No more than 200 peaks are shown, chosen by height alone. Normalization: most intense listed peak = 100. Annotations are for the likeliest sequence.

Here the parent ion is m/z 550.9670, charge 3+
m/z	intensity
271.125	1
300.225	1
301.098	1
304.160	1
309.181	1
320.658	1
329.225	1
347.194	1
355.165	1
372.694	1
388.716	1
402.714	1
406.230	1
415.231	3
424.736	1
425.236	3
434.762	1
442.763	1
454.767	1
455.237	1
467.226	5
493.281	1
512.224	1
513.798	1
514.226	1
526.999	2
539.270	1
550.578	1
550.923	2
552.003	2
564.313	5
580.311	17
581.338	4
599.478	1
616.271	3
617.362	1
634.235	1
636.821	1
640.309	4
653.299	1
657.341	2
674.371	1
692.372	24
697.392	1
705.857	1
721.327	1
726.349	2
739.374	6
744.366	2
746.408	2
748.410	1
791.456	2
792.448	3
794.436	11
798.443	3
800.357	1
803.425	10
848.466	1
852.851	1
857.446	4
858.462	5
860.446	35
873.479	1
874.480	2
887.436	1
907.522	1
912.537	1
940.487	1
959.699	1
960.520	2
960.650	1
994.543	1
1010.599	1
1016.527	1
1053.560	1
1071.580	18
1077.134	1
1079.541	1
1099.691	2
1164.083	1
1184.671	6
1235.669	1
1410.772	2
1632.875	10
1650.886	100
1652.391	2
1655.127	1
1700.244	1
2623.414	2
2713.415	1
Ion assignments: 304.160 is y2 +ER; 467.226 is y3 +Y; 580.311 is y4 +L; 794.436 is y5 +K(hib); 907.522 is y6 +I; 994.543 is y7 +S; 636.821 is y9++ +YD; 657.341 is b5; 744.366 is b6 +S; 372.694 is b6++; 857.446 is b7 +I; 1071.580 is b8 +K(hib); 1184.671 is b9 +L; 674.371 is b10++ +Y; 388.716 is y5-H2O++; 640.309 is b5-NH3; 320.658 is b5-NH3++; 726.349 is b6-H2O; 1053.560 is b8-H2O; 1650.886 is p
Top candidate: KIHYDSIK(hib)LYER (0.90)
Modified residues: hydroxyisobutyrylation on K8 | Molecular formula: C76H119N19O22 | Calculated mass: 1649.8777 Da | Precursor mass error: +0.9 ppm | From protein: Dimethylglycine dehydrogenase, mitochondrial (Dmgdh, Q9DBT9) | Observed mass: 1649.879 Da

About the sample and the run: Sampled organism(s): Mus musculus. Sample details: material: kidney. Protein cleavage by trypsin. Instrument used: timsTOF Pro. Fragment m/z values are singly charged equivalents where a charge could be assigned, and as recorded otherwise.